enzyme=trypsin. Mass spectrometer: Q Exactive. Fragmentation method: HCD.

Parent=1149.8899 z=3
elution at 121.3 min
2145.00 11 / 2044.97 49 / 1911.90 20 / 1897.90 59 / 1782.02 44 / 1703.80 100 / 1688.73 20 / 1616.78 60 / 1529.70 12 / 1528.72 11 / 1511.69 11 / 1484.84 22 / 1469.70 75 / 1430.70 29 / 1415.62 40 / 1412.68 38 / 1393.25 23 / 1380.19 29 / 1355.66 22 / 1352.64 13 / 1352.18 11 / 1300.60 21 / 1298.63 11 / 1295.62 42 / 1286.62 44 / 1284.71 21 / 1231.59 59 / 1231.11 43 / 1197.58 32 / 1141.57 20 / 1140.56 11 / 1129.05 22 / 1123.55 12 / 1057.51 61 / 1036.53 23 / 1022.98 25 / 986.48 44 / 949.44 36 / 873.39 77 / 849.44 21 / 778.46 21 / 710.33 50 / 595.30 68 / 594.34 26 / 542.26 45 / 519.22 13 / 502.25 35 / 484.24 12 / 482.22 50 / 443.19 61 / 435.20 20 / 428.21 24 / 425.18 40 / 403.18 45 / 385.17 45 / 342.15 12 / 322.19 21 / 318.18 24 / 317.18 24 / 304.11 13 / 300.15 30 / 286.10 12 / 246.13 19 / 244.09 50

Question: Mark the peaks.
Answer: 435.20 [y3], 849.44 [y7], 1140.56 [y10], 1197.58 [y11], 1298.63 [y12], 1355.66 [y13], 1412.68 [y14], 1469.70 [y15], 1616.78 [y16], 1703.80 [y17], 1897.90 [y18], 949.44 [y18^2+], 2044.97 [y19], 1022.98 [y19^2+], 1129.05 [y21^2+], 1231.11 [y23^2+], 1380.19 [y26^2+], 1430.70 [y27^2+], 300.15 [b3], 428.21 [b4], 322.19 [y5-18^2+], 1036.53 [y9-17], 1123.55 [y10-17], 1286.62 [b12-18], 244.09 [internal-DQ], 318.18 [internal-GFL]

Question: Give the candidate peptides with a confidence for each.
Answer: {"LADQC(cam)TGLQGFLVFH(cam)SFGGGTGSGFTSLLMER": "90%"}

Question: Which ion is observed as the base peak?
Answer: It is y17 at m/z 1703.80: the last 17 residues (SFGGGTGSGFTSLLMER), charge 1+.

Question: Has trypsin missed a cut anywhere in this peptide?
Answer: Missed cleavages: none.

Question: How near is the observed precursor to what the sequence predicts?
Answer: The calculated m/z comes out at 1149.8869, for an error of +2.6 ppm.

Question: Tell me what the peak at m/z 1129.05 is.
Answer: Identity of m/z 1129.05: y21^2+ - the last 21 residues (LVFHSFGGGTGSGFTSLLMER), charge 2+.